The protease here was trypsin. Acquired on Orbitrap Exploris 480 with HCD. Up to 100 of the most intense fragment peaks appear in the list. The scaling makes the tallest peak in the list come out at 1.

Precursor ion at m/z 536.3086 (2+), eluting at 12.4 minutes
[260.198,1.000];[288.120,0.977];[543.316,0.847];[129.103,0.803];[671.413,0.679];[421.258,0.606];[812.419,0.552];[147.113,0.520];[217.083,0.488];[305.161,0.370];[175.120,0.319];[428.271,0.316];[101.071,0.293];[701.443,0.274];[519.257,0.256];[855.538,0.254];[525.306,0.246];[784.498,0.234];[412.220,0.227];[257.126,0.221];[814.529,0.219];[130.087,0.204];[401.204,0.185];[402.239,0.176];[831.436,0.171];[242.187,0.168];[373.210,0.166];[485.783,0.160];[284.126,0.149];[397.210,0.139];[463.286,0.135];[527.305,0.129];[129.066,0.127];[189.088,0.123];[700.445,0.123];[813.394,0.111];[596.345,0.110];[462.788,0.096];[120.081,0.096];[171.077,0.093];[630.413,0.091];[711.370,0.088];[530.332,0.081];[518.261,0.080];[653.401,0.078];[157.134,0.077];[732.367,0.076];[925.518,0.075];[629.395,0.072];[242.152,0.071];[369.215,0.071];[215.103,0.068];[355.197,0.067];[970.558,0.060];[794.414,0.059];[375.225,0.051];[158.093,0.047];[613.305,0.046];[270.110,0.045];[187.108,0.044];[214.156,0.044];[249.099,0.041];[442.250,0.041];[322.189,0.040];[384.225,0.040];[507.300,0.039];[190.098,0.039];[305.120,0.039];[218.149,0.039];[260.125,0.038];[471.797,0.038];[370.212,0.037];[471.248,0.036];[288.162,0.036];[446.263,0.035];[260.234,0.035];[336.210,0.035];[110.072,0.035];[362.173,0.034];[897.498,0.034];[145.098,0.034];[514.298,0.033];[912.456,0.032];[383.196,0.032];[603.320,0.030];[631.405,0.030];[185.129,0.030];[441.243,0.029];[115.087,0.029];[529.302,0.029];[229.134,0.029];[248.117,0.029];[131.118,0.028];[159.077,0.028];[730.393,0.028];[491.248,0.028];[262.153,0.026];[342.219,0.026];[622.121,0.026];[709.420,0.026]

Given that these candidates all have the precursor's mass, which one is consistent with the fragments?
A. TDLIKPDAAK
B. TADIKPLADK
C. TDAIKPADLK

TDAIKPADLK, candidate C.

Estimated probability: 0.99
Peak identities: 129.103 is y1-H2O; 130.087 is y1-NH3; 147.113 is y1; 157.134 is internal-AI-CO; 185.129 is internal-AI; 189.088 is a2; 217.083 is b2; 242.187 is y2-H2O; 260.125 is a3; 260.198 is y2; 270.110 is b3-H2O; 284.126 is internal-PAD; 288.120 is b3; 336.210 is y6++; 373.210 is a4; 375.225 is y3; 383.196 is b4-H2O; 397.210 is internal-PADL; 401.204 is b4; 412.220 is internal-KPAD; 428.271 is y8++; 446.263 is y4; 485.783 is y9++; 525.306 is y5-H2O; 527.305 is precursor-H2O++; 529.302 is b5; 543.316 is y5; 653.401 is y6-H2O; 671.413 is y6; 784.498 is y7; 794.414 is b8-H2O; 812.419 is b8; 855.538 is y8; 970.558 is y9